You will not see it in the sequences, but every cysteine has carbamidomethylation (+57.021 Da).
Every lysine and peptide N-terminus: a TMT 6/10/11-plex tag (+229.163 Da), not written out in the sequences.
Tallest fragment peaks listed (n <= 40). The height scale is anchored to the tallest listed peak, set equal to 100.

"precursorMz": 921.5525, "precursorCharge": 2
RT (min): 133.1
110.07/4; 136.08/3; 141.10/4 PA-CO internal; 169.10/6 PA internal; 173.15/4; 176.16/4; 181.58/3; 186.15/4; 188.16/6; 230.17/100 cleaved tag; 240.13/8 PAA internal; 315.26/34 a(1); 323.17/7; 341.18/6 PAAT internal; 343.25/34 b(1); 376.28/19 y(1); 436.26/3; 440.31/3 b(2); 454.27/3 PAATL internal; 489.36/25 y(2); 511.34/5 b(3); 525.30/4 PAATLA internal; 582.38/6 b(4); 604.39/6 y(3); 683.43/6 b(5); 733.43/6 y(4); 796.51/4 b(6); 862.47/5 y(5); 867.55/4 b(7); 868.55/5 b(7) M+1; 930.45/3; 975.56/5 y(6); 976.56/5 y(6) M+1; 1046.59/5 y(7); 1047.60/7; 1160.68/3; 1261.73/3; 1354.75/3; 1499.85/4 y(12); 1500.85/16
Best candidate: LPAATLALEEDLK (confidence 0.99)
Error: -0.6 ppm | Share of listed intensity explained: 81% | Bonds covered: 12 of 12 | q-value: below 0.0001 | Protein match: Neurofibromin (Nf1, Q04690) | Location: 1728-1740

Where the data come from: The biological source of the sample is Mus musculus. Hippocampus lysis, trypsin digestion, TMT 10-plex labelling, pooling, C18 cleanup, sequential TiO2/Fe-NTA phosphoenrichment (flow-through for total proteome), high-pH reversed-phase fractionation; DDA on Orbitrap Eclipse with HCD MS2 or SPS MS3. Conditions of this sample: strain: C57BL/6J background; material: hippocampus; time: postnatal day 20; extract: total proteome (phospho-enrichment flow-through), high-pH reversed-phase fraction; tmt mix: 5 control and 5 Ndr1/2 double knockout hippocampi; fraction: high-pH fraction 4. Digestion of the proteins employed trypsin. Mass spectrometer: Orbitrap Eclipse. Fragmentation method: HCD.